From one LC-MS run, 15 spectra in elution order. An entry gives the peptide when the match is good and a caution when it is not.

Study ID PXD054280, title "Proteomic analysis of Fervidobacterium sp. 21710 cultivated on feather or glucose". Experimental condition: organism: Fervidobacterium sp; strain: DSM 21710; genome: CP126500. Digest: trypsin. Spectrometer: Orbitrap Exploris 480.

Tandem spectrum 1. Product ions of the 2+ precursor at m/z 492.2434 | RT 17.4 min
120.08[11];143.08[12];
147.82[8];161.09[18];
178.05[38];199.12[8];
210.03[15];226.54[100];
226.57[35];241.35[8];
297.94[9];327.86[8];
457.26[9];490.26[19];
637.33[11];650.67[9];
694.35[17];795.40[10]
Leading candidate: TSTGFGTGGAK
How sure: high
Elemental formula: C41H66N12O16 | Order not fixed by the main ion series: T1-S2, G6-K11
Peak labels: 490.26 y6 | 161.09 a2 | 694.35 y8 | 637.33 y7 | 120.08 F immonium | 795.40 y9

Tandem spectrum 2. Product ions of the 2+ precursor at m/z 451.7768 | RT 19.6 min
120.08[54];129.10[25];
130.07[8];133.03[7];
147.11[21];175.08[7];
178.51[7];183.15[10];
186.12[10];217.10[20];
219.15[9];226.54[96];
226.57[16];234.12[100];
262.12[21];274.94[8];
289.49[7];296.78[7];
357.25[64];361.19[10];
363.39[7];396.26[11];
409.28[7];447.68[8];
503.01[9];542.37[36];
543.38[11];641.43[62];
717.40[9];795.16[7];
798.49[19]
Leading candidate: NFVGKPIK
How sure: high
Elemental formula: C43H71N11O10 | Order not fixed by the main ion series: N1-F2, G4-K5, P6-I7
Peak labels: 234.12 a2 | 357.25 y3 | 641.43 y6 | 120.08 F immonium | 542.37 y5 | 129.10 y1-18 | 147.11 y1 | 262.12 b2 | 396.26 int. GKPI | 361.19 b3 | 186.12 int. GK

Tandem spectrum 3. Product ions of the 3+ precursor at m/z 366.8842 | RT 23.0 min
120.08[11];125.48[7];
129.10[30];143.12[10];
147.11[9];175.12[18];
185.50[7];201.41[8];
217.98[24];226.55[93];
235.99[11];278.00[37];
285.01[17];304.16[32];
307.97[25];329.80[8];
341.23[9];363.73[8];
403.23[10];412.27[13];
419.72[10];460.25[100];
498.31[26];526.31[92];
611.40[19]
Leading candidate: RIAAGGIGVER
How sure: very high
Elemental formula: C46H83N17O14 | Order not fixed by the main ion series: R1-A3
Peak labels: 460.25 y4 | 526.31 b6 | 304.16 y2 | 498.31 a6 | 175.12 y1 | 412.27 b4 | 403.23 y3 | 341.23 b3

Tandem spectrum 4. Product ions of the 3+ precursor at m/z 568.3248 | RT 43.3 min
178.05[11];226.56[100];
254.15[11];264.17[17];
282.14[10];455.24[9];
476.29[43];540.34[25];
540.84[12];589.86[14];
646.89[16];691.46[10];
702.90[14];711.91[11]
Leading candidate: (-17.03)-QAVENVKPVVEVRPR
How sure: high
Elemental formula: C75H127N23O22 | Order not fixed by the main ion series: Q1-V3, P8-E11, V12-R15
Peak labels: 476.29 y8^2+ | 540.34 y9^2+ | 264.17 y4^2+ | 646.89 y11^2+ | 702.90 y12-17^2+ | 589.86 y10^2+ | 254.15 a3 | 282.14 b3

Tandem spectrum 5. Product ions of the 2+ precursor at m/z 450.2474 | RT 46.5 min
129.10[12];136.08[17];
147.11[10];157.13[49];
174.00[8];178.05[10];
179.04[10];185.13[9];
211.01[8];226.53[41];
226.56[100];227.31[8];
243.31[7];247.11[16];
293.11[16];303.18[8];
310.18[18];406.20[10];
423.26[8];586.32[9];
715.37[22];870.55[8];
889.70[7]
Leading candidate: ALEYLYK
How sure: very high
Elemental formula: C44H66N8O12 | Order not fixed by the main ion series: A1-L2
Peak labels: 157.13 a2 | 715.37 y5 | 310.18 y2 | 136.08 Y immonium | 129.10 y1-18 | 406.20 int. LEY | 147.11 y1 | 185.13 b2 | 586.32 y4 | 423.26 y3

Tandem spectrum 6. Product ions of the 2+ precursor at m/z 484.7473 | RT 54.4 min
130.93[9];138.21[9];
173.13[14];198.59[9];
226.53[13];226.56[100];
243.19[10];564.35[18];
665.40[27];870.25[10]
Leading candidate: GDMTYILR
How sure: high
Elemental formula: C42H69N11O13S | Order not fixed by the main ion series: G1-M3, Y5-R8
Peak labels: 665.40 y5 | 564.35 y4

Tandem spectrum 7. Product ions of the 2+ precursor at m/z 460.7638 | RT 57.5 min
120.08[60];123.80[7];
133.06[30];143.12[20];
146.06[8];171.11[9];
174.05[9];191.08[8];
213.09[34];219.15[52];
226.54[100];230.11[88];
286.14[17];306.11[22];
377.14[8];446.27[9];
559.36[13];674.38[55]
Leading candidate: FVDLSIAR
How sure: high
Elemental formula: C42H69N11O12 | Protein: M3 family oligoendopeptidase (ENT72_07995, A0A172T3U0) | Protein positions: 94-101 | Order not fixed by the main ion series: F1-V2, S5-R8
Peak labels: 120.08 F immonium | 674.38 y6 | 219.15 a2 | 559.36 y5 | 446.27 y4

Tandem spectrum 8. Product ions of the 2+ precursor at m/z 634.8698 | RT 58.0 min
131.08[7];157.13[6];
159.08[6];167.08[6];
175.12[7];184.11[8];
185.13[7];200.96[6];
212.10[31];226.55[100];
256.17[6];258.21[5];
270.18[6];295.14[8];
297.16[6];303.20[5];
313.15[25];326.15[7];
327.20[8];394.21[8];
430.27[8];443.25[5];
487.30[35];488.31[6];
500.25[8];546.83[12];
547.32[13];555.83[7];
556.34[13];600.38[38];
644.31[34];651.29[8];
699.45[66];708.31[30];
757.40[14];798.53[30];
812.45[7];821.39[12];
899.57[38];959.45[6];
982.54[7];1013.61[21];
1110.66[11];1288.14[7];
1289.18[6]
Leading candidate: GTPNTVVLGAIAR
How sure: very high
Elemental formula: C55H97N17O17 | Protein: Pyruvate synthase (ENT72_08200, A0A172T5A5) | Protein positions: 134-146 | Order not fixed by the main ion series: G1-T2, A10-A12
Peak labels: 699.45 y7 | 600.38 y6 | 899.57 y9 | 487.30 y5 | 212.10 int. PN | 798.53 y8 | 313.15 int. TPN | 1013.61 y10 | 547.32 y11-17^2+ | 546.83 y11-18^2+ | 1110.66 y11 | 295.14 int. TPN-18 | 430.27 y4 | 184.11 int. PN-28 | 555.83 y11^2+ | 185.13 int. AI | 131.08 a2 | 175.12 y1 | 159.08 b2 | 256.17 int. AIA | 157.13 int. AI-28

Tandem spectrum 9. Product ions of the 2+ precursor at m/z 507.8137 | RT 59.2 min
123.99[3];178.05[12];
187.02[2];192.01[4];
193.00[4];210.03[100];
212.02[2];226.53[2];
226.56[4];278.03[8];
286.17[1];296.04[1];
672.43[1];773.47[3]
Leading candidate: AGLTALVIEK
How sure: low
Peak labels: 773.47 y7 | 672.43 y6

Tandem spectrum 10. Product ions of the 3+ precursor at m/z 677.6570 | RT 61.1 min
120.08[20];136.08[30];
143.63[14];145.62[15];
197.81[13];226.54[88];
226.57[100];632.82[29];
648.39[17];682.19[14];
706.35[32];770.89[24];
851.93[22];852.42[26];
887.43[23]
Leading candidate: EGAAYQFTERDDFGVVAR
How sure: high
Elemental formula: C89H131N25O30 | Protein: pullulanase (A4H02_06030, A0A1E3G2N4) | Protein positions: 54-71 | Order not fixed by the main ion series: E1-A3, A4-Q6, T8-D12, F13-R18
Peak labels: 706.35 y12^2+ | 136.08 Y immonium | 632.82 y11^2+ | 887.43 y15^2+ | 120.08 F immonium | 648.39 y6

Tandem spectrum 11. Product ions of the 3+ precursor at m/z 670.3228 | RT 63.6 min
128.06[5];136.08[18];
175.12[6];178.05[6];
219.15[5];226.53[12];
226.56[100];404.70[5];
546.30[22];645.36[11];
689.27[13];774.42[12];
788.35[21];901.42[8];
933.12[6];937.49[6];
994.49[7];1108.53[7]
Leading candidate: AHAYDMVINGYEVGGGSIR
How sure: very high
Elemental formula: C87H133N25O28S | Order not fixed by the main ion series: A1-M6, G14-I18
Peak labels: 546.30 y6 | 788.35 b7 | 136.08 Y immonium | 689.27 b6 | 774.42 y8 | 645.36 y7 | 901.42 b8 | 994.49 y10 | 1108.53 y11 | 175.12 y1 | 937.49 y9

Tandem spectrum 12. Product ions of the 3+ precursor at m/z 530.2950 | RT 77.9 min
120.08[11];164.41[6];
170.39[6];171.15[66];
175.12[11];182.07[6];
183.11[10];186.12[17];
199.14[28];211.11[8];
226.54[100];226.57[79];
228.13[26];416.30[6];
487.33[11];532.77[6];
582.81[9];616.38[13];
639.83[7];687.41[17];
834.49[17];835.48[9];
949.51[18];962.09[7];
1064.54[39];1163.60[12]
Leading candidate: VVLNVDDFAEALKR
How sure: very high
Elemental formula: C71H117N19O22 | Protein: Beta sliding clamp (dnaN, A0A7V4NEZ5) | Protein positions: 257-270 | Order not fixed by the main ion series: L3-N4, L12-K13
Peak labels: 171.15 a2 | 1064.54 y9 | 199.14 b2 | 228.13 int. LN | 949.51 y8 | 687.41 y6 | 834.49 y7 | 616.38 y5 | 1163.60 y10 | 175.12 y1 | 487.33 y4 | 120.08 F immonium | 416.30 y3 | 532.77 y9^2+

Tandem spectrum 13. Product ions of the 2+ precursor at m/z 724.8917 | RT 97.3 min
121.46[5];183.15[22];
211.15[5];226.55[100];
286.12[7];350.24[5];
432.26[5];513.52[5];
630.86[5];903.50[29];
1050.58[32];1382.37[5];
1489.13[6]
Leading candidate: MGPIFGGMILSGLR
How sure: high
Elemental formula: C65H109N17O16S2 | Protein: Thiamine thiazole synthase (thi4, A0A172T2B3) | Protein positions: 240-253 | Order not fixed by the main ion series: M1-G2, G6-L10, S11-R14
Peak labels: 1050.58 y10 | 903.50 y9 | 286.12 b3 | 432.26 y4 | 630.86 y12^2+

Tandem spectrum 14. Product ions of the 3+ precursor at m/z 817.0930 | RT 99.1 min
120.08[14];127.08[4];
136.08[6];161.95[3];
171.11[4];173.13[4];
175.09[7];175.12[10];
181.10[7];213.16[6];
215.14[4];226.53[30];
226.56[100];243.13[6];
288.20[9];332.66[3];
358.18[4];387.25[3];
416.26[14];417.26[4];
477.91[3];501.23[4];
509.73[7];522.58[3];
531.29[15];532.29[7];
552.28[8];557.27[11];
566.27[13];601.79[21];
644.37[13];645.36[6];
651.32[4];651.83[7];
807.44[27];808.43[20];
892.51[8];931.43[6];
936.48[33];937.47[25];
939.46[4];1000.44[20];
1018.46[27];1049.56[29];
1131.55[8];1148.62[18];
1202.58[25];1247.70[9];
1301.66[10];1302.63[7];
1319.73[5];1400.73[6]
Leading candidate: AMLEKGDADSIAVVLEYLDQLR
How sure: very high
Elemental formula: C107H177N27O36S | Order not fixed by the main ion series: A1-D9
Peak labels: 936.48 y7 | 1049.56 y8 | 807.44 y6 | 1018.46 b10 | 1202.58 b12 | 601.79 b12^2+ | 808.43 y14-18^2+ | 1000.44 b10-18 | 1148.62 y9 | 531.29 y4 | 416.26 y3 | 644.37 y5 | 566.27 b11^2+ | 557.27 b11-18^2+ | 1301.66 b13 | 175.12 y1 | 1247.70 y10 | 288.20 y2 | 1131.55 b11 | 509.73 b10^2+ | 175.09 a2 | 1400.73 b14 | 243.13 int. LE | 213.16 int. VL | 136.08 Y immonium | 931.43 b9 | 651.32 b13^2+ | 215.14 int. LE-28 | 171.11 int. AV

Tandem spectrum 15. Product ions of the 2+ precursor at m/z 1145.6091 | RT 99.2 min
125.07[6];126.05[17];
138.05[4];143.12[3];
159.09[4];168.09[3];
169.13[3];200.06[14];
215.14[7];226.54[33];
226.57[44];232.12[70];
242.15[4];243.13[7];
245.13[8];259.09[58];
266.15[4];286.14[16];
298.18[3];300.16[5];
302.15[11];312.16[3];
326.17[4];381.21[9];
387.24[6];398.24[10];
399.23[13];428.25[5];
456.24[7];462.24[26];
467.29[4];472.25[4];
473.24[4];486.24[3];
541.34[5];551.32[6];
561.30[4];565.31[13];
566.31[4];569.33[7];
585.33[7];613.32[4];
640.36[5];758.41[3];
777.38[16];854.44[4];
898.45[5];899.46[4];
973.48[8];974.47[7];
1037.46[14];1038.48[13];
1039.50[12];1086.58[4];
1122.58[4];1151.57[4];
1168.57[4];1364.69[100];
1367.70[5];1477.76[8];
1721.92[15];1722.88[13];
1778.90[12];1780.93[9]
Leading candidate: EIVGLGPFIPVEYVPDQYVR
How sure: high
Elemental formula: C109H164N24O30 | Order not fixed by the main ion series: E1-I2, V3-G4, P7-F8, P10-V11, E12-V14, P15-D16, Q17-R20
Peak labels: 1364.69 y11 | 777.38 y6 | 1721.92 y14 | 399.23 b4 | 565.31 y4 | 1778.90 y15 | 302.15 int. GPF | 381.21 b4-18 | 1477.76 y12 | 215.14 a2 | 569.33 b6 | 243.13 b2 | 551.32 b6-18 | 541.34 a6 | 1168.57 y9 | 326.17 int. PVE | 312.16 int. VPD